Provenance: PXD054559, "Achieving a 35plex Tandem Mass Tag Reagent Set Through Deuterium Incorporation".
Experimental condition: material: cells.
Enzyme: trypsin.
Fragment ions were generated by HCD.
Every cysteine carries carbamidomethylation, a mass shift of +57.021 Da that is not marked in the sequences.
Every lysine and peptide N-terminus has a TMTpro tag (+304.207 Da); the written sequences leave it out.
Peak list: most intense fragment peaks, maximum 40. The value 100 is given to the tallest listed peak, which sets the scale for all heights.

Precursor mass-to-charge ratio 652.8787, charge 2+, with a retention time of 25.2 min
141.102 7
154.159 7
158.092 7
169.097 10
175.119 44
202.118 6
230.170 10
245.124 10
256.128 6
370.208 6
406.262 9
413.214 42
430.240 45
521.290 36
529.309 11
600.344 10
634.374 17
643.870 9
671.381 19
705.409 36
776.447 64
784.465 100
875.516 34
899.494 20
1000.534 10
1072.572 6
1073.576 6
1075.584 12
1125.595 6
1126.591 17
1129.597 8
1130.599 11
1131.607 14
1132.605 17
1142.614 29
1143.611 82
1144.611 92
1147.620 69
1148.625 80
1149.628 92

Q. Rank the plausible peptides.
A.
* TDLAAVPASR (99%)

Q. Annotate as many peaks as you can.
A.
141.102	PA-CO internal
158.092	y1-NH3
169.097	PA internal
175.119	y1
245.124	y2-NH3
256.128	PAS internal
406.262	b1
413.214	y4-NH3
430.240	y4
521.290	b2
529.309	y5
600.344	y6
634.374	b3
643.870	precursor-H2O 2+
671.381	y7
705.409	b4
776.447	b5
784.465	y8
875.516	b6
899.494	y9